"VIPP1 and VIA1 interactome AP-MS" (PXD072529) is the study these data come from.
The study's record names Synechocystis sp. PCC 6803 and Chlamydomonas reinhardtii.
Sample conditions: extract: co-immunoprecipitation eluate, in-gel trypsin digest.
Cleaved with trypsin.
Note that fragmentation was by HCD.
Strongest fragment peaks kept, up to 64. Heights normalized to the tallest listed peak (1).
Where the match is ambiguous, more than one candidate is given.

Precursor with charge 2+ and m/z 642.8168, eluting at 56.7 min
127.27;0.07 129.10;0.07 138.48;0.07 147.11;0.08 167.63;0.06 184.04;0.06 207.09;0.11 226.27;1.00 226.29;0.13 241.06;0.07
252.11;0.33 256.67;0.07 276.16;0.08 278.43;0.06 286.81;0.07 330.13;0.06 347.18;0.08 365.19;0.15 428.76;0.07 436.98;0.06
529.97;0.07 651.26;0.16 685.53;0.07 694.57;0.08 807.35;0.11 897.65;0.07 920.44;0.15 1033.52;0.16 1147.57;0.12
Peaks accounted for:
mz,ion
147.11,y1
276.16,y2
651.26,y5
807.35,y7
920.44,y8
1033.52,y9
1147.57,y10
252.11,b2
365.19,b3
129.10,y1-H2O
347.18,b3-H2O
Hits:
1. HNLLGVMDEEK (confident)
Calculated mass: 1283.6180 Da
Error: +0.8 ppm
Intensity explained: 40%
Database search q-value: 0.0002
Observed mass: 1283.619 Da